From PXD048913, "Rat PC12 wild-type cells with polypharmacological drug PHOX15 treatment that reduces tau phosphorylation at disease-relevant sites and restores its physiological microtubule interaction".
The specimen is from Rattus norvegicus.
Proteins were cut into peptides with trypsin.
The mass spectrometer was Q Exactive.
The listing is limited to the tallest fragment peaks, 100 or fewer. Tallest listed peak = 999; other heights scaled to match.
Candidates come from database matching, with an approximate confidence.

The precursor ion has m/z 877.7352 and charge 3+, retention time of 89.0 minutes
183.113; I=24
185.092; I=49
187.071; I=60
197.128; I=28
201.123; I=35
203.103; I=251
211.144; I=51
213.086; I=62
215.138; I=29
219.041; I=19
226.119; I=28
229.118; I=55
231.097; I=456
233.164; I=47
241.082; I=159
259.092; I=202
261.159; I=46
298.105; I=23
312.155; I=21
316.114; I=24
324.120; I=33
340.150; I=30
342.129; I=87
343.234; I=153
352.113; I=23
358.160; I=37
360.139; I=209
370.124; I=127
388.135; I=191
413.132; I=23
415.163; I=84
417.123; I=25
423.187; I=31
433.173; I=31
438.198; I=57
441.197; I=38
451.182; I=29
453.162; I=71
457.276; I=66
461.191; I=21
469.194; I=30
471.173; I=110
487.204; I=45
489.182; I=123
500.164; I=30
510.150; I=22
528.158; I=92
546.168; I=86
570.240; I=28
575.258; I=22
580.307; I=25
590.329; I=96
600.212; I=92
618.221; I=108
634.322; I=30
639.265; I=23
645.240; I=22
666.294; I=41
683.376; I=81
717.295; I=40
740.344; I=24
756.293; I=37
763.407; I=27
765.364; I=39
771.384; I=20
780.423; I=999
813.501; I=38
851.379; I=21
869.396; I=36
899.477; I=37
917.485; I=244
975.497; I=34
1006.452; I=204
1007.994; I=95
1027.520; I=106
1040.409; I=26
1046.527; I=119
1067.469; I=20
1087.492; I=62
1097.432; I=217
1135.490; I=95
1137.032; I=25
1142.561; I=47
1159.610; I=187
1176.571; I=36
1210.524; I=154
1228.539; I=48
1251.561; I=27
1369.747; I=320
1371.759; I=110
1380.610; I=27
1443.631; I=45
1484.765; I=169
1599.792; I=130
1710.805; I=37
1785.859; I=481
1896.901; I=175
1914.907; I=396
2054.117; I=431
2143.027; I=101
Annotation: 343.23 = y3; 457.28 = y4; 683.38 = y6; 780.42 = y7; 917.49 = y8; 1046.53 = y9; 1159.61 = y10; 580.31 = y10++; 1369.75 = y12; 1484.77 = y13; 1599.79 = y14; 1785.86 = y16; 1914.91 = y17; 2143.03 = y19; 231.10 = b2; 360.14 = b3; 489.18 = b4; 618.22 = b5; 717.30 = b6; 763.41 = y7-NH3; 899.48 = y8-H2O; 1896.90 = y17-H2O; 213.09 = b2-H2O; 342.13 = b3-H2O; 471.17 = b4-H2O; 600.21 = b5-H2O; 203.10 = a2; 187.07 = internal-EG; 197.13 = internal-PV; 201.12 = internal-EV-CO; 211.14 = internal-PI; 229.12 = internal-EV; 241.08 = internal-EE-H2O; 259.09 = internal-EE; 298.11 = internal-EGE-H2O; 316.11 = internal-EGE; 340.15 = internal-EEV-H2O; 358.16 = internal-EEV; 370.12 = internal-EEE-H2O; 388.14 = internal-EEE; 417.12 = internal-GEDD; 438.20 = internal-PPEN; 441.20 = internal-DDPI; 487.20 = internal-EEEV; 590.33 = internal-PILEH; 634.32 = internal-PPENPV
Likeliest peptide: TEEEEVEGEDDPILEHPPENPVK
Confidence: 0.99
Modified residues: none | Formula: C112H171N27O46 | Calculated monoisotopic mass: 2630.1872 Da | Share of listed intensity explained: 68% | Backbone bonds with an ion: 16 of 22 | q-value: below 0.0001 | Protein match: Protein IMPACT (Impact, Q5GFD9) | Location: 130-152 | Neutral mass: 2630.184 Da | Residues whose order the peaks leave open: T1-E2, G8-E9, P12-I13, P18-E19, P21-K23
Likely interfering peptide: TGGNQDVHDAC(cam)QGDSGGPLVC(cam)MIDK (3+, m/z 877.71): 666.29 = y5; 765.36 = y6; 975.50 = y8; 1176.57 = y11